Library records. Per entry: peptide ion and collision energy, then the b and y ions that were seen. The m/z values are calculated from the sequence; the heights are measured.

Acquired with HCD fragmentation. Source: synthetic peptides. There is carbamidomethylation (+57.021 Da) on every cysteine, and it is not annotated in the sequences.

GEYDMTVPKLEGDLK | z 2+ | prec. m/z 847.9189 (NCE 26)
x=147.113 y=90 = y1
x=187.071 y=68 = b2
x=260.197 y=310 = y2
x=350.135 y=34 = b3
x=375.224 y=10 = y3
x=432.245 y=62 = y4
x=450.263 y=11 = y8(2+)
x=465.162 y=111 = b4
x=561.288 y=57 = y5
x=596.202 y=56 = b5
x=615.842 y=127 = y11(2+)
x=673.355 y=91 = y12(2+)
x=674.372 y=69 = y6
x=697.250 y=82 = b6
x=754.887 y=270 = y13(2+)
x=796.318 y=95 = b7
x=802.467 y=30 = y7
x=819.408 y=29 = y14(2+)
x=899.520 y=999 = y8
x=998.588 y=200 = y9
x=1099.636 y=249 = y10
x=1230.676 y=71 = y11
x=1263.593 y=33 = b11
x=1345.703 y=57 = y12
x=1435.641 y=142 = b13
x=1508.766 y=10 = y13
x=1548.725 y=34 = b14

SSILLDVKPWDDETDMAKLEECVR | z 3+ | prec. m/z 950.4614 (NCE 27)
x=175.071 y=38 = b2
x=175.119 y=110 = y1
x=288.155 y=301 = b3
x=401.239 y=329 = b4
x=434.218 y=94 = y3
x=467.245 y=88 = y7(2+)
x=502.763 y=39 = y8(2+)
x=514.324 y=91 = b5
x=563.261 y=82 = y4
x=568.284 y=98 = y9(2+)
x=625.797 y=39 = y10(2+)
x=629.350 y=165 = b6
x=676.321 y=110 = y11(2+)
x=692.303 y=159 = y5
x=728.419 y=146 = b7
x=740.842 y=95 = y12(2+)
x=805.387 y=320 = y6
x=855.869 y=51 = y14(2+)
x=857.912 y=80 = b15(2+)
x=933.482 y=169 = y7
x=948.909 y=39 = y15(2+)
x=997.435 y=999 = y16(2+)
x=1004.519 y=109 = y8
x=1061.483 y=464 = y17(2+)
x=1079.540 y=57 = b19(2+)
x=1111.017 y=209 = y18(2+)
x=1135.560 y=67 = y9
x=1168.530 y=402 = y19(2+)
x=1225.072 y=295 = y20(2+)
x=1250.587 y=69 = y10
x=1254.673 y=48 = b11
x=1281.614 y=118 = y21(2+)
x=1338.133 y=31 = b23(2+)
x=1338.156 y=31 = y22(2+)
x=1369.700 y=40 = b12
x=1498.742 y=41 = b13
x=1714.817 y=30 = b15

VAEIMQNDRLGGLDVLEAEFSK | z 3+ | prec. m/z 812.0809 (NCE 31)
x=147.113 y=169 = y1
x=171.113 y=707 = b2
x=234.145 y=164 = y2
x=300.155 y=695 = b3
x=381.213 y=276 = y3
x=510.256 y=95 = y4
x=581.293 y=259 = y5
x=710.336 y=255 = y6
x=767.417 y=171 = y14(2+)
x=823.420 y=352 = y7
x=881.952 y=224 = y16(2+)
x=922.488 y=233 = y8
x=945.981 y=387 = y17(2+)
x=1011.502 y=999 = y18(2+)
x=1037.515 y=133 = y9
x=1068.044 y=326 = y19(2+)
x=1132.565 y=321 = y20(2+)
x=1168.083 y=160 = y21(2+)